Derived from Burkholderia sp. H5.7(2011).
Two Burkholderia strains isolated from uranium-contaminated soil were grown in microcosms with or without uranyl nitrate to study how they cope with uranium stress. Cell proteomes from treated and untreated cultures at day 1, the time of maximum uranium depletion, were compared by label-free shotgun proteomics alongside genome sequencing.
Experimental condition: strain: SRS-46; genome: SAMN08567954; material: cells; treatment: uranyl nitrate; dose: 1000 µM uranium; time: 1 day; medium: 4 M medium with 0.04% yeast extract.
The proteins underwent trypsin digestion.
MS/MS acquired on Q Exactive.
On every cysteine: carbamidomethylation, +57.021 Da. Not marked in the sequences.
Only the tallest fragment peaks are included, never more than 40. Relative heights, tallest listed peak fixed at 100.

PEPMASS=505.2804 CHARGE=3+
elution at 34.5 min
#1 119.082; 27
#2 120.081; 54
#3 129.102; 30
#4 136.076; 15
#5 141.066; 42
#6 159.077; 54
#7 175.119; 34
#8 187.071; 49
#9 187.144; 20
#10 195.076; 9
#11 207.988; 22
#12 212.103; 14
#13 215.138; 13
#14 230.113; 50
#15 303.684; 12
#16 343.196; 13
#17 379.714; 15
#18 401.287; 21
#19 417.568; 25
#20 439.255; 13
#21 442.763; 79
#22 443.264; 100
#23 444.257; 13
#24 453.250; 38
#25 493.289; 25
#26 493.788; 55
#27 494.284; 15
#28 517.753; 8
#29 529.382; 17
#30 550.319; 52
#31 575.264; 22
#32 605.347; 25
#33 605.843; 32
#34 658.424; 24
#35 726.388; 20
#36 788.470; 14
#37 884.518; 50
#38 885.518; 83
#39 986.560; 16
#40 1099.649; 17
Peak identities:
m/z 159.077: a2
m/z 175.119: y1
m/z 187.071: b2
m/z 343.196: TQL internal
m/z 401.287: y3
m/z 442.763: y7^2
m/z 493.289: y8^2
m/z 529.382: y4
m/z 605.347: y10-NH3^2
m/z 605.843: y10-NH3^2 isotope
m/z 658.424: y5
m/z 884.518: y7
Ranking:
- GETQLTPEEKLLR - confident
Modifications: none; Molecular formula: C65H112N18O23; Mass error: +3.0 ppm; Bond coverage: 7 of 12; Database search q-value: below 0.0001; Neutral mass: 1512.819 Da